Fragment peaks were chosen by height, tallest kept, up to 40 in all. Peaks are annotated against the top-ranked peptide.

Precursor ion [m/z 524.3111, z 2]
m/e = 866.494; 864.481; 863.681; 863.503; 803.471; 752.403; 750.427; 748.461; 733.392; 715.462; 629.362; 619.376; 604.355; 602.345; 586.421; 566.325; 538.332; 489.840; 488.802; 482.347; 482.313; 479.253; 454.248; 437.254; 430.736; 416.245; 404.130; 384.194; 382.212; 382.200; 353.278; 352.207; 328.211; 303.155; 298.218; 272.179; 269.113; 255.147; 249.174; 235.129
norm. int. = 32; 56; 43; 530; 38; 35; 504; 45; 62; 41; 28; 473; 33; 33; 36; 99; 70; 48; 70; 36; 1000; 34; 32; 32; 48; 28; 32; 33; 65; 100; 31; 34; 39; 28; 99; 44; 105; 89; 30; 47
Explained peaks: 272.179 is y2 +PR | 482.313 is y4 +PL | 619.376 is y5 +H | 750.427 is y6 +M | 863.503 is y7 +I | 488.802 is y8++ +I | 298.218 is b3 +AII | 566.325 is b5 +MH | 437.254 is b8++ +PLP | 255.147 is y2-NH3 | 602.345 is y5-NH3 | 733.392 is y6-NH3
Sequences that fit: {"AIIMHPLPR": 0.99}
PTMs: none | Formula: C48H82N14O10S | Monoisotopic mass: 1046.6059 Da | Precursor error: +1.7 ppm | Cleavages seen: 7 of 8 | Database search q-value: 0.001 | Residues whose order the peaks leave open: P6-L7

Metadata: This sample is of Arabidopsis thaliana origin. Experimental condition: material: seedlings; time: 10 days; extract: anti-GFP immunoprecipitation. Protease used: trypsin. Peptides were fragmented with CID and the spectra were recorded on timsTOF Pro.